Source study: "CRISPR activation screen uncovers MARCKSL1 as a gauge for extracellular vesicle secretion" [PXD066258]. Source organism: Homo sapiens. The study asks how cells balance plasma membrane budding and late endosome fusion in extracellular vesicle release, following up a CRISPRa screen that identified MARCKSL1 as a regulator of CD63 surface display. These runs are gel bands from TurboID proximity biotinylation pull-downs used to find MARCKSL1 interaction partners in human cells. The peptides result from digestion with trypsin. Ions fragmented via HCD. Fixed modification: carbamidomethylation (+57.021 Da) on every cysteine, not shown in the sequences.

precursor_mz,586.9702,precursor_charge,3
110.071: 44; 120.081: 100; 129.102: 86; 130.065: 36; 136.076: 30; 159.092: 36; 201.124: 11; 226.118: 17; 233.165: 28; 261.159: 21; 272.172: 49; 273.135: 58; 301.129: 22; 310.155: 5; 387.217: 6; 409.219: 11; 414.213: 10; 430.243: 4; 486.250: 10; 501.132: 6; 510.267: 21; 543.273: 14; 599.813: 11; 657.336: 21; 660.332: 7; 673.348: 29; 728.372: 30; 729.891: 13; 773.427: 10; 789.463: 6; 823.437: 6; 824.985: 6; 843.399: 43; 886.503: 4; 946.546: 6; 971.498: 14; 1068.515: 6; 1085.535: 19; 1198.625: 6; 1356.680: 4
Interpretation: NWLFLNKDAFTFSR (99%)
PTMs: none | Calculated monoisotopic mass: 1757.8889 Da | Share of listed intensity explained: 61% | Bond coverage: 10 of 13 | Organism: Homo sapiens | Measured neutral mass: 1757.889 Da
Peak assignments:
110.071: 44 <unknown>; 120.081: 100 <Imm-F>; 129.102: 86 <unknown>; 130.065: 36 <unknown>; 136.076: 30 <unknown>; 159.092: 36 <Imm-W>; 201.124: 11 <unknown>; 226.118: 17 <unknown>; 233.165: 28 <int LF-28>; 261.159: 21 <int LF>; 272.172: 49 <unknown>; 273.135: 58 <a2>; 301.129: 22 <b2>; 310.155: 5 <unknown>; 387.217: 6 <unknown>; 409.219: 11 <y3>; 414.213: 10 <b3>; 430.243: 4 <unknown>; 486.250: 10 <y8(2+)>; 501.132: 6 <unknown>; 510.267: 21 <y4>; 543.273: 14 <y9(2+)>; 599.813: 11 <y10(2+)>; 657.336: 21 <y5>; 660.332: 7 <unknown>; 673.348: 29 <y11(2+)>; 728.372: 30 <y6>; 729.891: 13 <y12(2+)>; 773.427: 10 <unknown>; 789.463: 6 <unknown>; 823.437: 6 <unknown>; 824.985: 6 <unknown>; 843.399: 43 <y7>; 886.503: 4 <unknown>; 946.546: 6 <unknown>; 971.498: 14 <y8>; 1068.515: 6 <y9-17>; 1085.535: 19 <y9>; 1198.625: 6 <y10>; 1356.680: 4 <unknown>